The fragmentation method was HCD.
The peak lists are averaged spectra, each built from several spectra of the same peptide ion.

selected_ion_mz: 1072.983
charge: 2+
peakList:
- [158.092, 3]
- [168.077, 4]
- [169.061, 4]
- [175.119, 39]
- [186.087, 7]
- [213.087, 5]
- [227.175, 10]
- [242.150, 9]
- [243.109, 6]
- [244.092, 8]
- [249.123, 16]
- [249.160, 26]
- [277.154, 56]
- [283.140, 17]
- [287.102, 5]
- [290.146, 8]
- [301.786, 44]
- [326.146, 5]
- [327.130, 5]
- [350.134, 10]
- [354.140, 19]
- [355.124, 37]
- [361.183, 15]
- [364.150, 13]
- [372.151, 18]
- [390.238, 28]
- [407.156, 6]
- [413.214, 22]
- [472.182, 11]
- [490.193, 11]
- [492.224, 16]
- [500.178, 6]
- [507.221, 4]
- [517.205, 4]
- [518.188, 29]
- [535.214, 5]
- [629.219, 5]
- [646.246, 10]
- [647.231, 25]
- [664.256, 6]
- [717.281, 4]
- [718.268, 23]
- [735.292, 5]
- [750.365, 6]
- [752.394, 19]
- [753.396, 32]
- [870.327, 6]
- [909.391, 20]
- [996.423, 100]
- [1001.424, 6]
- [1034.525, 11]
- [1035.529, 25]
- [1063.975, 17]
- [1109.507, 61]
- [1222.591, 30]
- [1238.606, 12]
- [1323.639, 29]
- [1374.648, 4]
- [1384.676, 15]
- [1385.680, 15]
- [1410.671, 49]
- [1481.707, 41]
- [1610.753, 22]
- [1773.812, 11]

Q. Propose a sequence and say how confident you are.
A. QGGEYEASTLISC[Carbamidomethyl]SGLMADR
Posterior probability: 0.99

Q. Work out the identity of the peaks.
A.
- a2+, 158.092
- b2-H2O+, 168.077
- b2-NH3+, 169.061
- y1+, 175.119
- b2+, 186.087
- int(LI), 227.175
- b3+, 243.109
- int(GGE), 244.092
- y2+, 290.146
- int(GEY), 350.134
- b4-H2O+, 354.140
- b4-NH3+, 355.124
- y3+, 361.183
- int(YEA), 364.150
- b4+, 372.151
- int(GGEY), 407.156
- y4+, 492.224
- a5+, 507.221
- b5-H2O+, 517.205
- b5-NH3+, 518.188
- b5+, 535.214
- b6-H2O+, 646.246
- b6-NH3+, 647.231
- b6+, 664.256
- b7-H2O+, 717.281
- b7-NH3+, 718.268
- b7+, 735.292
- y8+, 909.391
- y9+, 996.423
- parent-H2O++, 1063.975
- y10+, 1109.507
- y11+, 1222.591
- y12+, 1323.639
- y13+, 1410.671
- y14+, 1481.707
- y15+, 1610.753
- y16+, 1773.812